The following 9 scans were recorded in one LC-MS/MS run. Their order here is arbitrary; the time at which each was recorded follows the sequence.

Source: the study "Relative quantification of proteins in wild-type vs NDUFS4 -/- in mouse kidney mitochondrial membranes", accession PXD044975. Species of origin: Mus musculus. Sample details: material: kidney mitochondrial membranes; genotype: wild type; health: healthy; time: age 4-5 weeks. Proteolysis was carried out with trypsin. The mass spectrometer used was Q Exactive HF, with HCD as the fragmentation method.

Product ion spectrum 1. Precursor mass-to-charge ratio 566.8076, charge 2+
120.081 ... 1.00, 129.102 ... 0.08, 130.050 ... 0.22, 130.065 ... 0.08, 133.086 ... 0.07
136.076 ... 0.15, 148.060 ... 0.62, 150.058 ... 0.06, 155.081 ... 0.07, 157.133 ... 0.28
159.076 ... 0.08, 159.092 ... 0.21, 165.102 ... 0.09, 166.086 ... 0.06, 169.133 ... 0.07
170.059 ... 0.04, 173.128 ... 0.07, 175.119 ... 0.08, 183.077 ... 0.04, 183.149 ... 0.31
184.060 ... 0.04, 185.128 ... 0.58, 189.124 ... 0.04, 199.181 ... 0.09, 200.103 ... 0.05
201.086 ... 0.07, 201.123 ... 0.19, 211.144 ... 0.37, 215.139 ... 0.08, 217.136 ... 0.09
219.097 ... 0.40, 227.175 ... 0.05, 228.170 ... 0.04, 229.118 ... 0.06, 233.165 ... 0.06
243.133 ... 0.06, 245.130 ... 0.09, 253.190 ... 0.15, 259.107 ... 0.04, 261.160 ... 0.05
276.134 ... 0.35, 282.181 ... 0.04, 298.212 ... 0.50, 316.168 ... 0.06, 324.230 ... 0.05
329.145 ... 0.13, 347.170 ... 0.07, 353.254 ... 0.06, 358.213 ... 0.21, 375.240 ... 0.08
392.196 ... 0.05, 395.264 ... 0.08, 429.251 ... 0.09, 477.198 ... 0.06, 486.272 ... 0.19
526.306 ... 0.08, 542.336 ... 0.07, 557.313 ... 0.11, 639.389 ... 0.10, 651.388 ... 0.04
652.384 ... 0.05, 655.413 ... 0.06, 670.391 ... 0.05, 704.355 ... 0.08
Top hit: IALMPLFQAE (secure, 99%)
Ion assignments: 120.081 (F immonium), 130.050 (y1-H2O+), 148.060 (y1+), 157.133 (a2+), 183.149 (PL-CO internal), 185.128 (b2+), 200.103 (QA internal), 201.086 (y2-H2O+), 211.144 (PL internal), 217.136 (LM-CO internal), 219.097 (y2+), 233.165 (LF-CO internal), 245.130 (LM internal), 261.160 (LF internal), 276.134 (FQ internal), 298.212 (b3+), 316.168 (ALM internal), 329.145 (y3-H2O+), 347.170 (FQA internal), 358.213 (PLF internal), 429.251 (b4+), 477.198 (y4-NH3+), 486.272 (PLFQ internal), 526.306 (b5+), 639.389 (b6+), 704.355 (y6+)
Recorded at 64.2 min

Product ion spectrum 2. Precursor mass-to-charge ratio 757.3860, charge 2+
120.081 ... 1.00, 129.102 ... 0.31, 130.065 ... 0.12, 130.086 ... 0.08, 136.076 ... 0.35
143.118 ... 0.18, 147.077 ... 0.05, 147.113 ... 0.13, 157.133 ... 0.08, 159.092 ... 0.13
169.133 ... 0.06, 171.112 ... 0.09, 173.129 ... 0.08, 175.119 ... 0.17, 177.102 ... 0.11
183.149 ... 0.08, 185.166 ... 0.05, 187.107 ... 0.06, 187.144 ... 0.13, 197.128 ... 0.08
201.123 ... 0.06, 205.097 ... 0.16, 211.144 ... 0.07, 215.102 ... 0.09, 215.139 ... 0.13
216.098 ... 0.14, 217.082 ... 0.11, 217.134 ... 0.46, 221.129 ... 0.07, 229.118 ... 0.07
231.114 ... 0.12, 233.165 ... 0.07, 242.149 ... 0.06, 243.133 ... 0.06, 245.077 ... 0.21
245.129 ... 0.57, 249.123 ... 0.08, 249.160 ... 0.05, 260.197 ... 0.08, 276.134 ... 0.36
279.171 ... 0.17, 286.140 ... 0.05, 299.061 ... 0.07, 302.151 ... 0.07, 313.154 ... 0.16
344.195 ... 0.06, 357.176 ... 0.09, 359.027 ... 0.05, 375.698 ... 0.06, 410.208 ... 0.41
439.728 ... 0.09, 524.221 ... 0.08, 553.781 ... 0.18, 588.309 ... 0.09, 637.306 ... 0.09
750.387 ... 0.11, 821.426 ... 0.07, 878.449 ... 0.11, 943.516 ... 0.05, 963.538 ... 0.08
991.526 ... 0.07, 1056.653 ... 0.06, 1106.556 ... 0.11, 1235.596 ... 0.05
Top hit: DRHDLIAGIDEFL (secure, 99%)
Ion assignments: 120.081 (F immonium), 242.149 (IAG internal), 279.171 (y2+), 286.140 (GID internal), 357.176 (AGID internal), 375.698 (b6++), 439.728 (b8++), 524.221 (b4+), 553.781 (b10++), 637.306 (b5+), 750.387 (b6+), 821.426 (b7+), 878.449 (b8+), 963.538 (a9+), 991.526 (b9+), 1106.556 (b10+), 1235.596 (b11+)
Recorded at 59.7 min

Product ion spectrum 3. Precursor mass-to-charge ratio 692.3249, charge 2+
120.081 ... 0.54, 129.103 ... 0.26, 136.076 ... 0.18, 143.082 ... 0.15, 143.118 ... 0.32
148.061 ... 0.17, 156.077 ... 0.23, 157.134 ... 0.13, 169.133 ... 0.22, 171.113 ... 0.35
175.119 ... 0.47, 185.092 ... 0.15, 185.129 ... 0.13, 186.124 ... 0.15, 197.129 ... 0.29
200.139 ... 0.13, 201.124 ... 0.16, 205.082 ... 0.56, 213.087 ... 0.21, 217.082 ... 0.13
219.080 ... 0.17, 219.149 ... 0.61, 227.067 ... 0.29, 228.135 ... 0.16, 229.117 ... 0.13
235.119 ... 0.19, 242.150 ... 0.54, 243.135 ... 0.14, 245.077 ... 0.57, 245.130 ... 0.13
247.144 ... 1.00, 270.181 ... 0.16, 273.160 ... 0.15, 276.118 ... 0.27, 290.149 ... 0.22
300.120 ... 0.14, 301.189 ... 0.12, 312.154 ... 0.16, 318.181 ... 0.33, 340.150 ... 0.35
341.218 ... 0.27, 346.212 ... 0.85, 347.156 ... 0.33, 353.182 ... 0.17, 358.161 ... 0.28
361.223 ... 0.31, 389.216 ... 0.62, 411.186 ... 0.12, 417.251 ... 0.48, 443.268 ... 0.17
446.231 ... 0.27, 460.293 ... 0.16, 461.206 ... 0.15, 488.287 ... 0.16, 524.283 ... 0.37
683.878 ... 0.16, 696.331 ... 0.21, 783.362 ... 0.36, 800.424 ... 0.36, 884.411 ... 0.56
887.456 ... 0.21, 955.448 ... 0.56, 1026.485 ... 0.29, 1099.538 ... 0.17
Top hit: EDLAATSGDSVYR (secure, 99%)
Ion assignments: 136.076 (Y immonium), 175.119 (y1+), 217.082 (a2+), 227.067 (b2-H2O+), 245.077 (b2+), 340.150 (b3-H2O+), 358.161 (b3+), 411.186 (b4-H2O+), 524.283 (y4+), 696.331 (y6+), 783.362 (y7+), 884.411 (y8+), 955.448 (y9+), 1026.485 (y10+)
Recorded at 27.7 min

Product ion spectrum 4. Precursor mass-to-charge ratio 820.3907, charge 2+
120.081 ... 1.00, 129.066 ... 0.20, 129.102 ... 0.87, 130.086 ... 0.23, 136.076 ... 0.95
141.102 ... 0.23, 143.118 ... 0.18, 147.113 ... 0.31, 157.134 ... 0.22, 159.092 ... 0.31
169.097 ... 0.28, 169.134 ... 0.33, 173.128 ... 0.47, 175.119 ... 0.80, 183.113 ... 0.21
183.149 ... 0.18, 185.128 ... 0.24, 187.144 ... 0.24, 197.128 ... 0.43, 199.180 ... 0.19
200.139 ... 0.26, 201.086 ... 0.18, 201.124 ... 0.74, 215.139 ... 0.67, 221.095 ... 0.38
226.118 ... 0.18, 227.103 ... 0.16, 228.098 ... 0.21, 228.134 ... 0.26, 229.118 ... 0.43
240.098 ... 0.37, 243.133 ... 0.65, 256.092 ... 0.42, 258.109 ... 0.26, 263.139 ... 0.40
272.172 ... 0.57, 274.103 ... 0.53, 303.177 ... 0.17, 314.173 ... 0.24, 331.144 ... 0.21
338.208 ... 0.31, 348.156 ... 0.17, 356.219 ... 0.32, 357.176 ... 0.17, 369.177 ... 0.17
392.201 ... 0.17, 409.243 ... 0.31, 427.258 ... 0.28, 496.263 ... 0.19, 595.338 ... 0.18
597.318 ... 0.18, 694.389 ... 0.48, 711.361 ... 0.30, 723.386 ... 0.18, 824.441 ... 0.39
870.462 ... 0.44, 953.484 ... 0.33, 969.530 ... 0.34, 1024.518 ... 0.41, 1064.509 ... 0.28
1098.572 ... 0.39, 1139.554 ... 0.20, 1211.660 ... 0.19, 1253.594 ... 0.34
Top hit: DGTLNDAELNFFQR (secure, 99%)
Ion assignments: 120.081 (F immonium), 175.119 (y1+), 256.092 (b3-H2O+), 274.103 (b3+), 303.177 (y2+), 314.173 (AEL internal), 357.176 (ELN internal), 369.177 (b4-H2O+), 597.318 (y4+), 711.361 (y5+), 824.441 (y6+), 953.484 (y7+), 1024.518 (y8+), 1139.554 (y9+), 1253.594 (y10+)
Recorded at 53.1 min

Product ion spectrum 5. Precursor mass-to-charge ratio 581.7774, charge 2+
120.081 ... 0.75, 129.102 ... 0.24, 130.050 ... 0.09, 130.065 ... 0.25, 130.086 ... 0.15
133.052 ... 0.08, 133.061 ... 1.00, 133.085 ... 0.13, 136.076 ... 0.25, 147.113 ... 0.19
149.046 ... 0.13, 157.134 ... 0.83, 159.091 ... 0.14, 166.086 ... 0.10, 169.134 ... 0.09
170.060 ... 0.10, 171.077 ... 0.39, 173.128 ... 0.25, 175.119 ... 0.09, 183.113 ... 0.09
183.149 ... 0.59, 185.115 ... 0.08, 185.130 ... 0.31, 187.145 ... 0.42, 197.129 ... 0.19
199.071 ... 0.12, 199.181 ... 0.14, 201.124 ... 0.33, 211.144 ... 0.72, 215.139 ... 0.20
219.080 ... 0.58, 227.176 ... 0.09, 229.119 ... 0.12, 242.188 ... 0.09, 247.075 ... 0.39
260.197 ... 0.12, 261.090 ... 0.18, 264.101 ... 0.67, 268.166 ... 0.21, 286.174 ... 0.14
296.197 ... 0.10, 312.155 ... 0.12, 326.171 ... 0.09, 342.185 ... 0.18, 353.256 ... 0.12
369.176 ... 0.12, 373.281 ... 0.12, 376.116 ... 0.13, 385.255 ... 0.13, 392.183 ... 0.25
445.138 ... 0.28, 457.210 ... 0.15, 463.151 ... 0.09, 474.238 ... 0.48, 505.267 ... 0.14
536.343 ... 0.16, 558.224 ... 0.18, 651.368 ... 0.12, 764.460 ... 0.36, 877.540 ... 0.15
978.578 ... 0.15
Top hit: DMESLLPLMN (secure, 99%)
Ion assignments: 133.061 (y1+), 219.080 (a2+), 247.075 (b2+), 264.101 (y2+), 342.185 (PLM internal), 376.116 (b3+), 445.138 (b4-H2O+), 457.210 (y4-NH3+), 463.151 (b4+), 474.238 (y4+), 558.224 (b5-H2O+)
Recorded at 65.9 min

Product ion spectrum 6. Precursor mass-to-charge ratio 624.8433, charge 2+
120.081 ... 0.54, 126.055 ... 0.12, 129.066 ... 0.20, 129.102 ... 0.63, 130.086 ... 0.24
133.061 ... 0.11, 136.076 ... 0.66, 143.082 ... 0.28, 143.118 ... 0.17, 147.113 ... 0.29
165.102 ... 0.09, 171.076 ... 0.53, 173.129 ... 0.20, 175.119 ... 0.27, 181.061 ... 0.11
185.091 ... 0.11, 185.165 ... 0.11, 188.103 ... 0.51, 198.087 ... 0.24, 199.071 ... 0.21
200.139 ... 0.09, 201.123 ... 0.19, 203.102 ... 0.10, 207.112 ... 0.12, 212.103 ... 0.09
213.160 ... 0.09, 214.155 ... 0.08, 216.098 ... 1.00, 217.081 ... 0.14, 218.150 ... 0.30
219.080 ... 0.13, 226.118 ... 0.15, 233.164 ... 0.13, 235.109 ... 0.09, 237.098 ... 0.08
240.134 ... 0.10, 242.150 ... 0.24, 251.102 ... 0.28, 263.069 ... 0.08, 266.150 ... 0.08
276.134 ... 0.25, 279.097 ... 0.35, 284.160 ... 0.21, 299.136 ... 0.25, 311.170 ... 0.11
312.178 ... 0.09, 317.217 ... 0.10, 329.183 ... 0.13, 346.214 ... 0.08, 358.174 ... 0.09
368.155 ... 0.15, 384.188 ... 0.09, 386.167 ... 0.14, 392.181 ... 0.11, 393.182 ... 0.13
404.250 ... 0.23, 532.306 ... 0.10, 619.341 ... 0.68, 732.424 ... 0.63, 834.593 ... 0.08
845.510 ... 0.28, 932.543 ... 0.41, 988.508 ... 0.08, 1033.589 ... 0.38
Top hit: NTTSLLSQSVAK (secure, 99%)
Ion assignments: 129.102 (y1-H2O+), 130.086 (y1-NH3+), 147.113 (y1+), 185.091 (TT-H2O internal), 188.103 (a2+), 198.087 (b2-H2O+), 199.071 (b2-NH3+), 200.139 (y2-H2O+), 201.123 (y2-NH3+), 203.102 (TT internal), 216.098 (b2+), 218.150 (y2+), 299.136 (b3-H2O+), 311.170 (LSQ-H2O internal), 317.217 (y3+), 329.183 (LSQ internal), 386.167 (b4-H2O+), 404.250 (y4+), 532.306 (y5+), 619.341 (y6+), 732.424 (y7+), 845.510 (y8+), 932.543 (y9+), 1033.589 (y10+)
Recorded at 28.4 min

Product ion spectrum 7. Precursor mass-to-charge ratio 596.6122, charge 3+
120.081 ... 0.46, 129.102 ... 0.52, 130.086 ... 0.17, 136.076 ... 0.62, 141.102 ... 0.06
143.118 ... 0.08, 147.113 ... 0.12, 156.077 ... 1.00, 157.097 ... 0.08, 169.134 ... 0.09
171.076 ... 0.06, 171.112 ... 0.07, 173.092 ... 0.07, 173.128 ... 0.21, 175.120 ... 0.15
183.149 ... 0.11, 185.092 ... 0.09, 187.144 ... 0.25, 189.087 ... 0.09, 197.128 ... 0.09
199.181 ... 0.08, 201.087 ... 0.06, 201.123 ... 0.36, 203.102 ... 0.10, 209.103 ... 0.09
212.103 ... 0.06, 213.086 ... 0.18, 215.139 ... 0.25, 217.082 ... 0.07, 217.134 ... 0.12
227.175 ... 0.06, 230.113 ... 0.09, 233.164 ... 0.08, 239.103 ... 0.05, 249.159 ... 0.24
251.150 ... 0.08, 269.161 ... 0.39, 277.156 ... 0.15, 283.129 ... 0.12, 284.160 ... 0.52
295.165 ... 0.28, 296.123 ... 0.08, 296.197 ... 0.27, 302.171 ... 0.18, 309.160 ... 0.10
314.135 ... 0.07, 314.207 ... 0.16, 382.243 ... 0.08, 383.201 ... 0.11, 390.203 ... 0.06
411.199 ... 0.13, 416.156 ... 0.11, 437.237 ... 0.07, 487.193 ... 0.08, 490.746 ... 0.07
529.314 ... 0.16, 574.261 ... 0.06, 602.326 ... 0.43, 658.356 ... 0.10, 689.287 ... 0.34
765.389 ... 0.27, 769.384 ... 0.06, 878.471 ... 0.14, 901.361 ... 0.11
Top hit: TTAHYDPDTQEFILH (secure, 99%)
Ion assignments: 120.081 (F immonium), 136.076 (Y immonium), 156.077 (y1+), 185.092 (b2-H2O+), 203.102 (b2+), 251.150 (y2-H2O+), 269.161 (y2+), 296.123 (PDT-H2O internal), 314.135 (PDT internal), 382.243 (y3+), 383.201 (a4+), 390.203 (EFI internal), 411.199 (b4+), 416.156 (HYD internal), 487.193 (AHYD internal), 529.314 (y4+), 574.261 (b5+), 658.356 (y5+), 689.287 (b6+), 769.384 (y6-NH3+), 901.361 (b8+)
Recorded at 37.7 min

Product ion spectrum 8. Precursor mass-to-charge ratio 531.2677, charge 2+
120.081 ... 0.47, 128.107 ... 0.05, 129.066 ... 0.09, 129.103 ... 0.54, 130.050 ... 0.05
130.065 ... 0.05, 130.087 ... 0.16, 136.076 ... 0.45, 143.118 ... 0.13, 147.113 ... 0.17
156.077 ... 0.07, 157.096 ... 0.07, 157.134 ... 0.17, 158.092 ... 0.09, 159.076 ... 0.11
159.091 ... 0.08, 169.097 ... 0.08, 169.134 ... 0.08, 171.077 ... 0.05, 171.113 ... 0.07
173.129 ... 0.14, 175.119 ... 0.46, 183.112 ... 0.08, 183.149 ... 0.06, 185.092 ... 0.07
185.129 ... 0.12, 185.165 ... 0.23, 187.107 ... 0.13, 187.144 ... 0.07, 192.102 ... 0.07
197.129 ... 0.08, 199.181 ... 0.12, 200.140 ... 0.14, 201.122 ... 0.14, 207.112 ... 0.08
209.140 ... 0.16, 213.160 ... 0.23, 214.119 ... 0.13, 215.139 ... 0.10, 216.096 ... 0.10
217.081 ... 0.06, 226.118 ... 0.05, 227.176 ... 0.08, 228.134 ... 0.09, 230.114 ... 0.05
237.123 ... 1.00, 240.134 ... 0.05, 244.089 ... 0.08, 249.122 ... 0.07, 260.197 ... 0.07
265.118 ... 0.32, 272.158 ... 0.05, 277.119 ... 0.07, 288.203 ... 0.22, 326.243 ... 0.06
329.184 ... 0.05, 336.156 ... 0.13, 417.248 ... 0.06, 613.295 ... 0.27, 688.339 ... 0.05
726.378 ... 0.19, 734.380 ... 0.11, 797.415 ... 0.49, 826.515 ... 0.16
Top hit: TYALSSYTR (secure, 98%)
Ion assignments: 136.076 (Y immonium), 158.092 (y1-NH3+), 175.119 (y1+), 237.123 (a2+), 265.118 (b2+), 272.158 (ALS internal), 336.156 (b3+), 613.295 (y5+), 726.378 (y6+), 797.415 (y7+)
Recorded at 28.3 min

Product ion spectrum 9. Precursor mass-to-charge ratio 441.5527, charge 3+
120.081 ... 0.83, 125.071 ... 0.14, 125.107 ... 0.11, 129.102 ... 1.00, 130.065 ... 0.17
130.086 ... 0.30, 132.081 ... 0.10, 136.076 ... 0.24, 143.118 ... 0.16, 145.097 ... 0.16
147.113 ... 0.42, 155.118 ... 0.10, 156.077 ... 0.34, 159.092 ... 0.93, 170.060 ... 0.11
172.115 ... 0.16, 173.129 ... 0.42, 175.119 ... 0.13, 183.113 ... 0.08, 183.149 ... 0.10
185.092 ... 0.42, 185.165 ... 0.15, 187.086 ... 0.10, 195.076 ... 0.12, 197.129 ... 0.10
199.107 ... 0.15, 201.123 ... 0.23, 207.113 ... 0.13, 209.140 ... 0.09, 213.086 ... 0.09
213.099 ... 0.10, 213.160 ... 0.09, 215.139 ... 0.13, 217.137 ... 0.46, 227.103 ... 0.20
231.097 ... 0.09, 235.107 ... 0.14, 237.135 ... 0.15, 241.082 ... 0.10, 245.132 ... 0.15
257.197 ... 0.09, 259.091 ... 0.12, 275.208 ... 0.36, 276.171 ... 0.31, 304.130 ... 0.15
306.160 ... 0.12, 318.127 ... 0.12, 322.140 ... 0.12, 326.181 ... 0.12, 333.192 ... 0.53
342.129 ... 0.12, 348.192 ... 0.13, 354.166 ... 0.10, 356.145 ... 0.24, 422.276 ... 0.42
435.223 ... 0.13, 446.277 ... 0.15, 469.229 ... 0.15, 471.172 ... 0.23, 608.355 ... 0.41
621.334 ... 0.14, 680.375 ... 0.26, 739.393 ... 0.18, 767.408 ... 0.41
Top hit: DPEEIMWFKK (secure, 99%)
Ion assignments: 120.081 (F immonium), 129.102 (y1-H2O+), 130.086 (y1-NH3+), 147.113 (y1+), 159.092 (W immonium), 185.092 (a2+), 195.076 (b2-H2O+), 213.086 (b2+), 257.197 (y2-H2O+), 275.208 (y2+), 342.129 (b3+), 356.145 (PEE internal), 422.276 (y3+), 469.229 (PEEI internal), 471.172 (b4+), 608.355 (y4+), 739.393 (y5+)
Recorded at 41.8 min